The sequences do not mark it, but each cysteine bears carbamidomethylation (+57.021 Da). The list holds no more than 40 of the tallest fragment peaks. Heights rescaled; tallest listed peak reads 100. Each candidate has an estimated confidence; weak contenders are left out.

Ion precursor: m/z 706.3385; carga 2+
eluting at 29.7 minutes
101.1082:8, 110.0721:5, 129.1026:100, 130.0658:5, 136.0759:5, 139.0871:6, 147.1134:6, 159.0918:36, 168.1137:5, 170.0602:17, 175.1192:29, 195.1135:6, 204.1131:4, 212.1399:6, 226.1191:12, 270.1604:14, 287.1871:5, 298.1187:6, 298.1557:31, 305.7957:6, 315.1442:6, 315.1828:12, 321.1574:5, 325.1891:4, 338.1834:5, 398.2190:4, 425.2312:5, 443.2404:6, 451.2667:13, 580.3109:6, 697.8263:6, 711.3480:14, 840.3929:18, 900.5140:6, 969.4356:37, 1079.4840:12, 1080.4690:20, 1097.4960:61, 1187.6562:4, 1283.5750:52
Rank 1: KWQEEMELYR
Estimated probability: 0.99
Lower-ranked matches: n/a
Precursor error: +1.6 ppm; Share of listed intensity explained: 64%; Protein: Apolipoprotein A-I (APOA1, P02647); Position in protein: 131-140; Observed mass: 1410.662 Da
Assignments:
101.1082:8 a1, 110.0721:5 ?, 129.1026:100 ?, 130.0658:5 ?, 136.0759:5 Imm-Y, 139.0871:6 ?, 147.1134:6 ?, 159.0918:36 Imm-W, 168.1137:5 ?, 170.0602:17 ?, 175.1192:29 y1, 195.1135:6 ?, 204.1131:4 ?, 212.1399:6 ?, 226.1191:12 ?, 270.1604:14 ?, 287.1871:5 a2, 298.1187:6 ?, 298.1557:31 b2-NH3, 305.7957:6 ?, 315.1442:6 internal-WQ, 315.1828:12 b2, 321.1574:5 y2-NH3, 325.1891:4 ?, 338.1834:5 y2, 398.2190:4 ?, 425.2312:5 b3-H2O, 443.2404:6 b3, 451.2667:13 y3, 580.3109:6 y4, 697.8263:6 p-NH3 2+, 711.3480:14 y5, 840.3929:18 y6, 900.5140:6 ?, 969.4356:37 y7, 1079.4840:12 y8-H2O, 1080.4690:20 y8-NH3, 1097.4960:61 y8, 1187.6562:4 ?, 1283.5750:52 y9

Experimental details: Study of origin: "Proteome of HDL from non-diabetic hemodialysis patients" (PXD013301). Material from Homo sapiens was analysed. Conditions of this sample: material: HDL from plasma; clinical group: healthy control (potential kidney donor). The proteins had been digested by trypsin. Note that the instrument was Q Exactive.